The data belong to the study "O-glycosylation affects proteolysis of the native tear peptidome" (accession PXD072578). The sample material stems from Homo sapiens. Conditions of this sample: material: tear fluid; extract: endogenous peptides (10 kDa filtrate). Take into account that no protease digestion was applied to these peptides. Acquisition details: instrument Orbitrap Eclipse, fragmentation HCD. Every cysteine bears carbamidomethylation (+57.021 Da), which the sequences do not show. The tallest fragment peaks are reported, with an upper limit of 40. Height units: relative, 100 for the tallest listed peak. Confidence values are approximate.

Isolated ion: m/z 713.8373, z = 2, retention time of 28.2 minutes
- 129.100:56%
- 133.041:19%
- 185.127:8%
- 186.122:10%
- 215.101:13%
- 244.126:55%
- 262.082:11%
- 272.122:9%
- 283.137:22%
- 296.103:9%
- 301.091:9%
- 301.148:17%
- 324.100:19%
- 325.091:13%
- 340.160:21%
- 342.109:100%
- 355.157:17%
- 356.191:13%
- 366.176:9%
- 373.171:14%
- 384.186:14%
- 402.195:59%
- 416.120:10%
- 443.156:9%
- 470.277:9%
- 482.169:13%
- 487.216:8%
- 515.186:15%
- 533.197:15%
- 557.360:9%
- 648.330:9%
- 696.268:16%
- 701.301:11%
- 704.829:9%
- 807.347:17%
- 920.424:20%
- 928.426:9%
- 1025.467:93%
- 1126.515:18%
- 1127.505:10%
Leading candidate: DGKTPGAVNACHLS (probable)
Modified residues: only the fixed ones; Chemical formula: C58H95N19O21S; Theoretical neutral mass: 1425.6671 Da; Precursor mass error: -4.9 ppm; Intensity explained: 35%; Backbone bonds with an ion: 5 of 13; Species: Homo sapiens; Measured neutral mass: 1425.660 Da; Order taken from the database: D1-K3, G6-V8, N9-C11, H12-S14
Explained peaks: {"356.191": "y3", "701.301": "y6", "928.426": "y9", "1025.467": "y10", "1126.515": "y11", "301.148": "b3", "402.195": "b4", "283.137": "b3-H2O", "384.186": "b4-H2O", "704.829": "precursor-H2O^2+", "133.041": "C(cam) immonium"}